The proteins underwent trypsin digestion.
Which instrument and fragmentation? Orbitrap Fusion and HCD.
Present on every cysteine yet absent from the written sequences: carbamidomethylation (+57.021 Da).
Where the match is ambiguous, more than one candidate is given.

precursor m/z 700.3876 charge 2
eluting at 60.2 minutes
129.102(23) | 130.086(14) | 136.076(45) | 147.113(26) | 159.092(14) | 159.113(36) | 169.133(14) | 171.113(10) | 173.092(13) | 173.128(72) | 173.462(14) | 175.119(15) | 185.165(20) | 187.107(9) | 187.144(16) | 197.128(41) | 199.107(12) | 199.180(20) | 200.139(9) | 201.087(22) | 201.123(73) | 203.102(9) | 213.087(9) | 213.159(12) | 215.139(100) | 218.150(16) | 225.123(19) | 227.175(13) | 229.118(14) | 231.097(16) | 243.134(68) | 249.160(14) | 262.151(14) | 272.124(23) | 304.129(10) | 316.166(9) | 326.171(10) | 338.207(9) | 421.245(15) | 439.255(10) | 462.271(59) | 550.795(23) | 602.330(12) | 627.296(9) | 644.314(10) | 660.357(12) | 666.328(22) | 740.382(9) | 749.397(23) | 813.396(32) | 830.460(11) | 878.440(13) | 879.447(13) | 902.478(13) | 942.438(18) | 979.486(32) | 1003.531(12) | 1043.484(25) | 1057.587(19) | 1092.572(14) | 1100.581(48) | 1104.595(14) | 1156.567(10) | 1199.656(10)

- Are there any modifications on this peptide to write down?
  No, none.

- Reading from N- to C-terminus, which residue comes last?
  K, that is, lysine.

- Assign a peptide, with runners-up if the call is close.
  SIVPTELGEIVDK [secure]

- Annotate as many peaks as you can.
  - 147.113: y1 +K
- 660.357: y6
- 902.478: y8 +EL
- 1003.531: y9 +T
- 1100.581: y10 +P
- 550.795: y10²⁺
- 1199.656: y11 +V
- 201.123: b2 +SI
- 129.102: y1-H2O
- 130.086: y1-NH3
- 173.128: a2
- 627.296: int(PTELGE)
Apparently also in the isolation window: ELLTEFGM(+15.99)PFAK (2+), giving y2 218.150, b2 243.134, y4 462.271, y6 666.328, y7 813.396, y8 942.438, y9 1043.484, y10 1156.567